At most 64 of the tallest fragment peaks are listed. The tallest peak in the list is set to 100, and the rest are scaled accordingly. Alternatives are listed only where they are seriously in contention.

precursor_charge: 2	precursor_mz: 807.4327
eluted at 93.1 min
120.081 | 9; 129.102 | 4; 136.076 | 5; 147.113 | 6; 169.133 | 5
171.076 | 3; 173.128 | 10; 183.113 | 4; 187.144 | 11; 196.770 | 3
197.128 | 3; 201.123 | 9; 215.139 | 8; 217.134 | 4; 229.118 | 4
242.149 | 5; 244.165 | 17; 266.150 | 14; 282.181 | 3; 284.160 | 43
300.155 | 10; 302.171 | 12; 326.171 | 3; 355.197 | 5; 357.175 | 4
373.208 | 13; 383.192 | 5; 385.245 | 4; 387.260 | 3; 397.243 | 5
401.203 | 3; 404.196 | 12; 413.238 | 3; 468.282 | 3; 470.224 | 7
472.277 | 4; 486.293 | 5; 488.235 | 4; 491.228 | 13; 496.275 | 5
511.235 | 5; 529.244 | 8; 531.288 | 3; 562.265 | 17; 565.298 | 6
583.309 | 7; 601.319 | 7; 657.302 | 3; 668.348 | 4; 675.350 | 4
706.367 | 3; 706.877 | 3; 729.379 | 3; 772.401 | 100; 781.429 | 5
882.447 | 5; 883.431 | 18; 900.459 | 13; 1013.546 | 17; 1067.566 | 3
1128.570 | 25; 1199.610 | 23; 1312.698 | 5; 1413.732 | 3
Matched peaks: 129.102 = y1-18, 147.113 = y1, 173.128 = a2, 183.113 = b2-18, 187.144 = internal TL-28, 197.128 = internal TL-18, 201.123 = b2, 215.139 = internal TL, 229.118 = internal DL, 242.149 = internal LQ, 244.165 = y2, 282.181 = internal PLA, 284.160 = b3-18, 300.155 = internal LAD, 302.171 = b3, 357.175 = internal DLQ, 373.208 = internal STLA, 397.243 = b4-18, 401.203 = internal TLAD, 404.196 = y3, 413.238 = internal LADL, 468.282 = b5-18, 486.293 = b5, 491.228 = y4, 529.244 = internal PLASC(cam), 562.265 = y5, 583.309 = b6-18, 601.319 = b6, 675.350 = y6, 772.401 = y7, 882.447 = y8-18, 883.431 = y8-17, 900.459 = y8, 1013.546 = y9, 1128.570 = y10, 1199.610 = y11, 1312.698 = y12, 1413.732 = y13
Assignment: ISTLADLQPLASC(cam)PK - high
PTMs: carbamidomethylation on C13; Molecular formula: C70H120N18O23S; Calculated monoisotopic mass: 1612.8494 Da; Precursor error: +0.9 ppm; Share of listed intensity explained: 79%; Backbone bonds with an ion: 13 of 14; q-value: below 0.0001; Source protein: Geranylgeranyl transferase type-2 subunit alpha (rabggta, A0A8C4EZY7); Location: 536-550; Protein's organism: Dicentrarchus labrax; Neutral mass: 1612.851 Da; Order not shown by the fragments: I1-S2

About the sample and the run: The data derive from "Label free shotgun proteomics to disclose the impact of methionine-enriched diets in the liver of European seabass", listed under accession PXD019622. Derived from Dicentrarchus labrax. Experimental condition: material: liver; time: 85 days of feeding. Cleavage enzyme: trypsin. Recorded on Q Exactive.